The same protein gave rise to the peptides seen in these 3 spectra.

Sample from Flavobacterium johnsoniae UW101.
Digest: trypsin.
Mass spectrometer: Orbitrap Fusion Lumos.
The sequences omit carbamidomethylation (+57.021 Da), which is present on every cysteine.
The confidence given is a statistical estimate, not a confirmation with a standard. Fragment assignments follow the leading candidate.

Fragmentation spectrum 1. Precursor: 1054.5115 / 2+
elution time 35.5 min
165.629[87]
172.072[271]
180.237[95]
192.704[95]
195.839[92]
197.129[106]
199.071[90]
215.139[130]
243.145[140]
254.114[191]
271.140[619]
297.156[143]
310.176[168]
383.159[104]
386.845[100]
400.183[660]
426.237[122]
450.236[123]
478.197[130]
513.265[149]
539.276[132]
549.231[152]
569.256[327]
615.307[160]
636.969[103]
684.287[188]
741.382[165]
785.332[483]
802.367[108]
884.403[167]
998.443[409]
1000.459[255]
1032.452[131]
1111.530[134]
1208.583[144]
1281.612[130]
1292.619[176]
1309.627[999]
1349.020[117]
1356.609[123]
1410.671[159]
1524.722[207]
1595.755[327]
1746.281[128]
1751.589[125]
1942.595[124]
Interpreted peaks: 310.176 [y_2 +YK], 569.256 [y_5 +SGD], 684.287 [y_6 +D], 785.332 [y_7 +T], 884.403 [y_8 +V], 998.443 [y_9 +N], 1111.530 [y_10 +L], 1309.627 [y_12 +PT], 1410.671 [y_13 +T], 1524.722 [y_14 +N], 1595.755 [y_15 +A], 172.072 [b_2 +NG], 271.140 [b_3 +V], 400.183 [b_4 +E], 513.265 [b_5 +I], 254.114 [b_3-NH3], 383.159 [b_4-NH3], 243.145 [a_3], 197.129 [internal TL-H2O], 215.139 [internal TL], 426.237 [internal PTLN]
Best match: NGVEIANTPTLNVTDSGDYK
Posterior probability: 0.99

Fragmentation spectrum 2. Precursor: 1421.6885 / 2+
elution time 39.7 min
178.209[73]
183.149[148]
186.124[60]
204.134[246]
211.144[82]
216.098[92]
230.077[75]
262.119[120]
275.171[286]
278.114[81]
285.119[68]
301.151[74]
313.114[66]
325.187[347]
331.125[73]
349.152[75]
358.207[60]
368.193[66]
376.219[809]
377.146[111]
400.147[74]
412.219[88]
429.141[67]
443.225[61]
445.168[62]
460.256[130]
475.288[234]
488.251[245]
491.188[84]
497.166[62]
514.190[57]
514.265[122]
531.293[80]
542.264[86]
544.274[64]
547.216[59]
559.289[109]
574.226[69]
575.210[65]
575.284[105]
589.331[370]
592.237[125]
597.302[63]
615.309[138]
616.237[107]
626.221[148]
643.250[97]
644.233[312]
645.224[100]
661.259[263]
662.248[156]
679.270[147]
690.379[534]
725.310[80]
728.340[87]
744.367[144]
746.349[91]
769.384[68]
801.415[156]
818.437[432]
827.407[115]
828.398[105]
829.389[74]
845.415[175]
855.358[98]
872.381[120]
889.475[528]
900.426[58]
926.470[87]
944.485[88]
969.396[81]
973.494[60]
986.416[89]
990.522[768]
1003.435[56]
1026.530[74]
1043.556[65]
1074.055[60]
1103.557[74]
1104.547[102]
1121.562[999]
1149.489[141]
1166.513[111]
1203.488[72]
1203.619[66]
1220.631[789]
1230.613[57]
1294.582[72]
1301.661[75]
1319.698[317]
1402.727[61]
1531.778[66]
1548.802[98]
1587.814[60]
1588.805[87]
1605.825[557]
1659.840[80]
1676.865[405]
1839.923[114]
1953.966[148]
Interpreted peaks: 204.134 [y_2 +GK], 275.171 [y_3 +A], 376.219 [y_4 +T], 475.288 [y_5 +V], 589.331 [y_6 +N], 690.379 [y_7 +T], 818.437 [y_8 +Q], 889.475 [y_9 +A], 990.522 [y_10 +T], 1121.562 [y_11 +M], 1220.631 [y_12 +V], 1319.698 [y_13 +V], 1548.802 [y_15 +QT], 1605.825 [y_16 +G], 1676.865 [y_17 +A], 1839.923 [y_18 +Y], 1953.966 [y_19 +N], 262.119 [b_2 +FN], 377.146 [b_3 +D], 491.188 [b_4 +N], 592.237 [b_5 +T], 679.270 [b_6 +S], 1166.513 [b_10], 1294.582 [b_12 +AG], 186.124 [y_2-H2O], 358.207 [y_4-H2O], 801.415 [y_8-NH3], 973.494 [y_10-NH3], 1103.557 [y_11-H2O], 1402.727 [y_14-H2O], 1531.778 [y_15-NH3], 1587.814 [y_16-H2O], 1588.805 [y_16-NH3], 1659.840 [y_17-NH3], 574.226 [b_5-H2O], 575.210 [b_5-NH3], 661.259 [b_6-H2O], 662.248 [b_6-NH3], 872.381 [b_8-NH3], 986.416 [b_9-NH3], 1149.489 [b_10-NH3], 349.152 [a_3], 183.149 [internal PI-CO], 211.144 [internal PI], 216.098 [internal NT], 230.077 [internal ND], 278.114 [internal NY], 301.151 [internal TAQ], 313.114 [internal DNT-H2O], 325.187 [internal PIN], 331.125 [internal DNT], 412.219 [internal SPIN], 443.225 [internal QTNV], 445.168 [internal NDNT], 488.251 [internal PINY], 559.289 [internal PINYA]
Best match: FNDNTSPINYAGQTVVMTAQTNVTAGK
Posterior probability: 0.99

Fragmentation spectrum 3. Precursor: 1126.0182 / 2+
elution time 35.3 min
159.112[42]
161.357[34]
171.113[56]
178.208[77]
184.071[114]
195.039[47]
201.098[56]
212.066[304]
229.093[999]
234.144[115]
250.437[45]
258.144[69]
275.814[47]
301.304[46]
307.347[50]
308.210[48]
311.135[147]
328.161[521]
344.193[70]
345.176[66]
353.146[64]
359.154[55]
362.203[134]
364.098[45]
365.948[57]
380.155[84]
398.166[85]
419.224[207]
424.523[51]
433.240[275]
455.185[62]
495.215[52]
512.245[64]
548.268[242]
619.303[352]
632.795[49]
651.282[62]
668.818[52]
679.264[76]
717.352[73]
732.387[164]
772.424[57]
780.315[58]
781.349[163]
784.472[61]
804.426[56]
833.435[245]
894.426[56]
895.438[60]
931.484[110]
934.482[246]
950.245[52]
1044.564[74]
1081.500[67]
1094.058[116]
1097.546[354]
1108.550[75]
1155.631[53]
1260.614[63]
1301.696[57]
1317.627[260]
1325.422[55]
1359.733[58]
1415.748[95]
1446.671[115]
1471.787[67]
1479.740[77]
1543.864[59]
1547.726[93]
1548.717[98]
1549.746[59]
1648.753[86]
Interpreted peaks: 234.144 [y_2 +SK], 362.203 [y_3 +Q], 433.240 [y_4 +A], 548.268 [y_5 +D], 619.303 [y_6 +A], 732.387 [y_7 +L], 833.435 [y_8 +T], 934.482 [y_9 +T], 1097.546 [y_10 +Y], 1260.614 [y_11 +Y], 1317.627 [y_12 +G], 1446.671 [y_13 +E], 1547.726 [y_14 +T], 1648.753 [y_15 +T], 229.093 [b_2 +NN], 328.161 [b_3 +V], 344.193 [y_3-H2O], 345.176 [y_3-NH3], 212.066 [b_2-NH3], 311.135 [b_3-NH3], 398.166 [b_4-NH3], 201.098 [a_2], 1548.717 [y_14 13C]
Best match: NNVSSTTTEGYYTTLADAQSK
Posterior probability: 0.99
Looks chimeric with: GISVDGDKGGGSILTLSM[Oxidation]QGTNK (2+, m/z 1126.06): 171.113 [b_2], 258.144 [b_3], 419.224 [y_4], 781.349 [y_7], 1479.740 [y_15]

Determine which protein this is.
T9SS type B sorting domain-containing protein (Fjoh_4934, A5FA40).

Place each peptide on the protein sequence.
FNDNTSPINYAGQTVVMTAQTNVTAGK (221-247), NGVEIANTPTLNVTDSGDYK (315-334), NNVSSTTTEGYYTTLADAQSK (389-409).

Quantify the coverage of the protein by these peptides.
A total of 68 of 774 residues (9%).